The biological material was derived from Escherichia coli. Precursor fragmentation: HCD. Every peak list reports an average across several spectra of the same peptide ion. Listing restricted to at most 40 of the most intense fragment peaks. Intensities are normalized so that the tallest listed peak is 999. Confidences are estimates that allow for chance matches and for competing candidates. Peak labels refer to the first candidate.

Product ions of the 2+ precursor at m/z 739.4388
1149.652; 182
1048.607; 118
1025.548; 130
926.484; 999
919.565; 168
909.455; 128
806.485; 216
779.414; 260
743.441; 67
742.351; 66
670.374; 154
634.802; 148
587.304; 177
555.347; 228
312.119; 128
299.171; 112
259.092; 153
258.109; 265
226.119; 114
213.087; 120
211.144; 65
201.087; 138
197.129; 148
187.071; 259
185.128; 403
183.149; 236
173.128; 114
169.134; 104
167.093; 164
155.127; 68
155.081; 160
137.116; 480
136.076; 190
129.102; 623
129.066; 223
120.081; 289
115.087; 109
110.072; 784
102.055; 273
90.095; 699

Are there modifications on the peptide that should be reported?
Yes; a heavy SILAC label on K7 and a heavy SILAC label on R13.

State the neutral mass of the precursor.
1476.863 Da, which is the difference m/z − 1.00728 multiplied by 2.

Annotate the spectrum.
{"imm E": 102.06, "y1": 185.13, "y5": 555.35, "y6": 670.37, "y7": 806.49, "y8": 919.57, "y9": 1048.61, "y10": 1149.65}

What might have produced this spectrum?
  KSLTEIK[Label:13C(6)15N(2)]DVLASR[Label:13C(6)15N(4)]: high